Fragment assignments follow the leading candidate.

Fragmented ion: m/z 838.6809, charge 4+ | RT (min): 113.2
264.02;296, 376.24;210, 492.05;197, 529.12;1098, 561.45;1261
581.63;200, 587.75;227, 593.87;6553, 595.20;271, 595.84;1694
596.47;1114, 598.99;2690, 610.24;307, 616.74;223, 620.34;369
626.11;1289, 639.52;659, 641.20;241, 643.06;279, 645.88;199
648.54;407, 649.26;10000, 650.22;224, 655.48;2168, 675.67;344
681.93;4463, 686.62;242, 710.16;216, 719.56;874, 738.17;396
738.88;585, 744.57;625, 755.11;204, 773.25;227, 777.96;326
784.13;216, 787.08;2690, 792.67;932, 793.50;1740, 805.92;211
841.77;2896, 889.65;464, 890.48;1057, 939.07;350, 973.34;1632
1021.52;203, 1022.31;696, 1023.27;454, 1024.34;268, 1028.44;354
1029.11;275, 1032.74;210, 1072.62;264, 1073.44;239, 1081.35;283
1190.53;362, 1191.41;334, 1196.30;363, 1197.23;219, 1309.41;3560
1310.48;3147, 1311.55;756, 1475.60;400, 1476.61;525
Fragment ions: 376.24 -> y1 +K(+229.16), 610.24 -> y3 +PH, 1190.53 -> y9, 595.84 -> y9(2+), 639.52 -> y10(2+) +S, 744.57 -> y12(2+) +PL, 792.67 -> y13(2+) +P, 529.12 -> y13(3+), 841.77 -> y14(2+) +P, 561.45 -> y14(3+), 890.48 -> y15(2+) +P, 593.87 -> y15(3+), 1022.31 -> y17(2+) +PS(+79.97), 681.93 -> y17(3+), 719.56 -> y18(3+) +L, 595.20 -> b3 +(+229.16)-EVH, 598.99 -> b8(2+), 1309.41 -> b9 +L, 655.48 -> b9(2+), 1475.60 -> b11-H3PO4, 787.08 -> b12-H3PO4(2+), 1032.74 -> b17-H3PO4(2+), 649.26 -> y17-H3PO4(3+) or y16(3+), 973.34 -> y17-H3PO4(2+) or y16(2+), 1191.41 -> y9 isotope, 1310.48 -> b9 isotope
Potential peptides: {"(+229.16)-EVHDELEDLPS(+79.97)PPPPLSPPPTTSPHK(+229.16)": 0.98}
Modifications: a TMT 6/10/11-plex tag on the N-terminus, phosphorylation on S11 and a TMT 6/10/11-plex tag on K26
Mass error: +3.1 ppm
Share of listed intensity explained: 77%
Bonds covered: 11 of 25
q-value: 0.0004
Protein: Gephyrin (Gphn, Q8BUV3)
Measured neutral mass: 3350.694 Da
Stretches of unproven order: E1-H3, D4-D8, P10-S11, P15-L16, P18-S23, P24-H25

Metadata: The sample originates from Mus musculus. Experimental condition: strain: Collaborative Cross strains (mixed in multiplex); material: liver; treatment: fasted 6 hours; extract: Fe-NTA phosphopeptide enrichment; multiplexed samples: male and female mice of 58 Collaborative Cross strains plus pooled reference. Enzyme: trypsin. For these spectra the fragmentation method was CID. Fragment masses are of low resolution, good to about 0.5 m/z.